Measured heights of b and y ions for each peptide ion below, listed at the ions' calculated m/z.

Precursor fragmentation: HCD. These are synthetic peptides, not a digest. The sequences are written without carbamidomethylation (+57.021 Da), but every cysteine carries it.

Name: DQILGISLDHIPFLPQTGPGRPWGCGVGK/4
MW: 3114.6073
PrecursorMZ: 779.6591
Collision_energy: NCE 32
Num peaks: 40
147.113 5 y1
204.134 10 y2
244.093 100 b2
303.203 1 y3
357.177 30 b3
360.224 2 y4
470.261 4 b4
518.593 6 y15(3+)
520.255 1 y5
527.282 3 b5
577.276 3 y6
585.795 2 y11(2+)
614.306 4 y12(2+)
637.661 1 y18(3+)
640.366 1 b6
664.830 5 y13(2+)
721.042 1 y20(3+)
728.859 2 y14(2+)
777.386 28 y15(2+)
826.090 4 y23(3+)
833.928 4 y16(2+)
860.408 4 y8
863.785 2 y24(3+)
882.792 14 y25(3+)
894.488 2 b16(2+)
907.462 2 y17(2+)
920.487 14 y26(3+)
955.509 2 b9
955.988 36 y18(2+)
958.181 7 y27(3+)
1012.530 4 y19(2+)
1081.060 2 y20(2+)
1092.568 2 b10
1138.573 2 y21(2+)
1170.584 3 y11
1205.652 1 b11
1227.605 3 y12
1238.631 2 y23(2+)
1328.653 2 y13
1553.764 3 y15

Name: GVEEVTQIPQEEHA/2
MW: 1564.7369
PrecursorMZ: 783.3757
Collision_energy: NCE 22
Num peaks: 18
157.097 4 b2
227.114 2 y2
286.140 5 b3
356.156 2 y3
415.182 15 b4
485.199 1 y4
514.251 20 b5
613.258 2 y5
615.298 9 b6
705.331 7 y12(2+)
710.310 100 y6
743.357 15 b7
823.394 27 y7
856.441 38 b8
951.453 10 y8
1052.501 40 y9
1151.569 9 y10
1280.612 3 y11

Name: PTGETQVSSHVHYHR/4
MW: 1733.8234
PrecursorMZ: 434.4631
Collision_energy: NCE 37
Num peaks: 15
175.119 55 y1
199.108 24 b2
256.129 19 b3
306.654 6 y4(2+)
312.178 22 y2
385.172 42 b4
424.717 27 y6(2+)
475.241 37 y3
486.219 15 b5
511.749 27 y8(2+)
561.284 14 y9(2+)
612.300 100 y4
614.278 10 b6
711.369 50 y5
848.427 10 y6

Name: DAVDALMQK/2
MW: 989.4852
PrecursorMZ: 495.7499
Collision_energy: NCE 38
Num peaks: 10
147.113 72 y1
187.071 100 b2
275.171 41 y2
286.140 36 b3
401.167 4 b4
406.212 51 y3
519.296 14 y4
590.333 27 y5
705.360 54 y6
804.428 12 y7

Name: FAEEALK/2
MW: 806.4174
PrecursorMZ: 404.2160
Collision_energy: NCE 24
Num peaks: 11
147.113 10 y1
219.113 37 b2
260.197 6 y2
330.682 2 y6(2+)
331.234 9 y3
348.155 4 b3
460.277 13 y4
477.198 1 b4
548.235 2 b5
589.319 98 y5
660.356 100 y6

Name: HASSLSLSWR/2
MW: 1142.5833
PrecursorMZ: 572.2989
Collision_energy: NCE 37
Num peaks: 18
175.119 23 y1
209.103 97 b2
296.135 5 b3
361.198 4 y2
383.167 1 b4
392.203 1 b8(2+)
448.230 5 y3
468.251 1 y8(2+)
496.251 1 b5
561.314 5 y4
583.283 3 b6
648.346 13 y5
696.367 1 b7
761.430 11 y6
783.400 1 b8
848.462 22 y7
935.495 100 y8
1006.532 73 y9

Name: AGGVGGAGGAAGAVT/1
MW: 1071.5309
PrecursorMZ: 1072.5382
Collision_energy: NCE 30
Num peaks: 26
129.066 2 b2
186.087 11 b3
219.134 5 y2
285.156 18 b4
290.171 2 y3
342.177 19 b5
347.193 5 y4
399.199 34 b6
418.230 10 y5
470.236 56 b7
489.267 6 y6
527.257 28 b8
546.288 6 y7
584.279 43 b9
603.310 16 y8
655.316 100 b10
674.347 6 y9
726.353 68 b11
731.368 8 y10
783.374 46 b12
788.390 17 y11
854.411 78 b13
887.458 2 y12
944.480 4 y13
953.480 33 b14
1001.501 1 y14

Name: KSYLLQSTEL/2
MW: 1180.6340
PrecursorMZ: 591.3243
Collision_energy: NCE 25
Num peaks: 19
132.102 76 y1
216.134 7 b2
261.145 36 y2
362.192 15 y3
367.216 23 b6(2+)
379.198 9 b3
410.732 3 b7(2+)
449.224 25 y4
461.256 4 b8(2+)
492.282 43 b4
525.777 17 b9(2+)
577.283 34 y5
605.366 79 b5
690.367 17 y6
733.424 74 b6
803.451 8 y7
820.456 30 b7
921.504 66 b8
1050.547 100 b9

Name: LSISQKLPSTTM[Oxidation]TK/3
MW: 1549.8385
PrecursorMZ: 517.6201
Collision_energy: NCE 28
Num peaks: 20
147.113 26 y1
201.123 40 b2
248.160 3 y2
329.200 2 b6(2+)
385.742 3 b7(2+)
391.192 39 y7(2+)
395.196 3 y3
447.734 3 y8(2+)
529.298 4 b5
575.810 8 y10(2+)
597.291 10 y5
619.326 76 y11(2+)
657.393 21 b6
675.869 74 y12(2+)
684.323 16 y6
719.385 86 y13(2+)
770.477 11 b7
781.376 100 y7
894.460 16 y8
1022.555 6 y9

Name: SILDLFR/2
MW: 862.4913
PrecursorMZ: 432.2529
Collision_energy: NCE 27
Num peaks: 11
175.119 2 y1
201.123 26 b2
314.207 2 b3
322.187 3 y2
332.195 4 y5(2+)
388.737 1 y6(2+)
429.234 1 b4
435.271 14 y3
550.298 27 y4
663.382 100 y5
776.466 1 y6

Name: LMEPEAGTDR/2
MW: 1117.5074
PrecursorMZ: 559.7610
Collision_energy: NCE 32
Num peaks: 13
175.119 9 y1
245.132 35 b2
290.146 2 y2
373.177 34 y7(2+)
374.174 7 b3
391.194 2 y3
448.215 13 y4
519.252 21 y5
648.295 10 y6
728.328 2 b7
745.348 100 y7
874.390 33 y8
1005.431 8 y9

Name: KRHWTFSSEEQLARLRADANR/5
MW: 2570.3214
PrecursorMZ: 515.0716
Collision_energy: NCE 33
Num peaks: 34
175.119 17 y1
211.635 4 b3(2+)
285.203 4 b2
304.674 9 b4(2+)
315.168 1 b7(3+)
351.686 1 y6(2+)
355.198 15 b5(2+)
360.199 14 y3
385.895 1 y10(3+)
408.228 3 y7(2+)
422.262 9 b3
428.581 13 y11(3+)
428.732 6 b6(2+)
471.595 12 y12(3+)
475.226 1 y4
514.610 12 y13(3+)
521.797 1 y9(2+)
534.267 3 b13(3+)
543.620 38 y14(3+)
546.263 3 y5
572.631 100 y15(3+)
580.286 2 b9(2+)
586.301 1 b14(3+)
608.342 3 b4
621.654 85 y16(3+)
642.368 2 y11(2+)
644.807 1 b10(2+)
655.336 36 y17(3+)
702.364 1 y6
706.889 1 y12(2+)
709.389 3 b5
717.363 4 y18(3+)
814.927 1 y14(2+)
858.443 3 y15(2+)